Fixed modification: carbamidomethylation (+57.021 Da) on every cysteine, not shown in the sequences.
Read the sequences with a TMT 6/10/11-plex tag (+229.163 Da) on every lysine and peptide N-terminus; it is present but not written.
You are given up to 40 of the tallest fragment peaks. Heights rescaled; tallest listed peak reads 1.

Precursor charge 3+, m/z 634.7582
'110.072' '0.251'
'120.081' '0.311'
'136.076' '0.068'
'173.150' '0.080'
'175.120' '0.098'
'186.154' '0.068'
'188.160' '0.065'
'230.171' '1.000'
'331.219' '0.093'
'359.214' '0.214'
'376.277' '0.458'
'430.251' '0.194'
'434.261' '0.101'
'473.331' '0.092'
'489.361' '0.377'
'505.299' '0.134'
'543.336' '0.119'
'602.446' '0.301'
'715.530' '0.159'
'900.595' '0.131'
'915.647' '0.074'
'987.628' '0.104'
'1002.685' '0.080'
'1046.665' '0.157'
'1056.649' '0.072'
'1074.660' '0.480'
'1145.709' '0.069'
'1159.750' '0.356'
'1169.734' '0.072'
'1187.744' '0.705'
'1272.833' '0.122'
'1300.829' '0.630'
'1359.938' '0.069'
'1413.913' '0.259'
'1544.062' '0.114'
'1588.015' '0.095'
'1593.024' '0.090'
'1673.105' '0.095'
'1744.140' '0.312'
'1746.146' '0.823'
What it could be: {"EAIKSSLIILK": "almost certain, 99%"}
PTMs: only the fixed ones; Calculated mass: 1901.2534 Da; Error: -0.3 ppm; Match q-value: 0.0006; Source protein: Proteasome subunit alpha type-5 (PSMA5, P28066); Position in protein: 193-203; Precursor neutral mass: 1901.253 Da
Identified fragments: {"376.28": "y(1)", "489.36": "y(2)", "602.45": "y(3)", "715.53": "y(4)", "915.65": "y(6)", "1002.69": "y(7)", "1359.94": "y(8)", "1544.06": "y(10)", "359.21": "b(1)", "430.25": "b(2)", "543.34": "b(3)", "900.60": "b(4)", "987.63": "b(5)", "1074.66": "b(6)", "1187.74": "b(7)", "1300.83": "b(8)", "1413.91": "b(9)", "1056.65": "b(6)-18", "1169.73": "b(7)-18", "331.22": "a(1)", "1046.67": "a(6)", "1159.75": "a(7)", "1272.83": "a(8)", "230.17": "whole tag"}

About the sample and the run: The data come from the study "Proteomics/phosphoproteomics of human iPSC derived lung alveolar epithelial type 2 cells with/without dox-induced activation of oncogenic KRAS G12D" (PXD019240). The specimen is from Homo sapiens. Proteins were subjected to digestion with trypsin. Acquired on Q Exactive HF-X. Peaks come from MaxQuant's processed lists, in which most multiply charged fragments are given as 1+.